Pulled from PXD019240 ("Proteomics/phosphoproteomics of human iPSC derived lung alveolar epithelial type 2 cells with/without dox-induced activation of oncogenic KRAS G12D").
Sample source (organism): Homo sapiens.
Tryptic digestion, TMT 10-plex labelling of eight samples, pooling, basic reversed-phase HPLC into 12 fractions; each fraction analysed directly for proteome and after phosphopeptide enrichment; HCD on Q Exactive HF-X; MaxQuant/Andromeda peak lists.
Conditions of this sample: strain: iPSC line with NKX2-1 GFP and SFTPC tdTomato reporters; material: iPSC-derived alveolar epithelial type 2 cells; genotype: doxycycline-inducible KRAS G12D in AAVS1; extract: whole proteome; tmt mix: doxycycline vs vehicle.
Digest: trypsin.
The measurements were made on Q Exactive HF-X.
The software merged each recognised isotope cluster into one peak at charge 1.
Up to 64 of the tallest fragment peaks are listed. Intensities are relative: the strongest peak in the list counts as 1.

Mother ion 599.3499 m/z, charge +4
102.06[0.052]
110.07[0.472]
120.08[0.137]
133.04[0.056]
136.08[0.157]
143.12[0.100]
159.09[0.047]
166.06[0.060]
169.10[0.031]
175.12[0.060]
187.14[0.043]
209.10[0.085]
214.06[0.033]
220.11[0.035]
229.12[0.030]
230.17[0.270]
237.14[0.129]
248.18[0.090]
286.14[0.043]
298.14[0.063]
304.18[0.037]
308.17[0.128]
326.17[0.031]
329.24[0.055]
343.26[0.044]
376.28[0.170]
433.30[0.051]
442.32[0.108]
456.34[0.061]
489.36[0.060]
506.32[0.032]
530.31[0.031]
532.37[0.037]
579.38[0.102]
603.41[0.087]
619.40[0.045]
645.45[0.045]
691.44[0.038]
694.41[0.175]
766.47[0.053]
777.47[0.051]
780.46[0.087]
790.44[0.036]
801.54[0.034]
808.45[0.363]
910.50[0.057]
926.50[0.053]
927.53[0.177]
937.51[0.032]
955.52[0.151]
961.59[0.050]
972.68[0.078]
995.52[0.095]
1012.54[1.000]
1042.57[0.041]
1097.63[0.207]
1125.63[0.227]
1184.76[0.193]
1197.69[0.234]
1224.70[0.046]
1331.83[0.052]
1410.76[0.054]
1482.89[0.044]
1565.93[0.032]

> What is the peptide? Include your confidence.
1. (+229.16)-ILFYC(+57.02)HFPDLLLTK(+229.16)R	99%

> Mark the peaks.
110.07 [immonium H]; 230.17 [tag ion]; 1197.69 [p²⁺]; 1184.76 [y8]; 136.08 [immonium Y]; 120.08 [immonium F]; 603.41 [b3]; 972.68 [y6]; 456.34 [b2]; 175.12 [y1]; 133.04 [immonium C(cam)]; 926.50 [b5]; 766.47 [b4]; 1331.83 [y9]; 343.26 [b1]; 326.17 [int(PDL)]

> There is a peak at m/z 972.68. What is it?
m/z 972.68, ion y6, the last 6 residues (LLLTKR), charge 1+.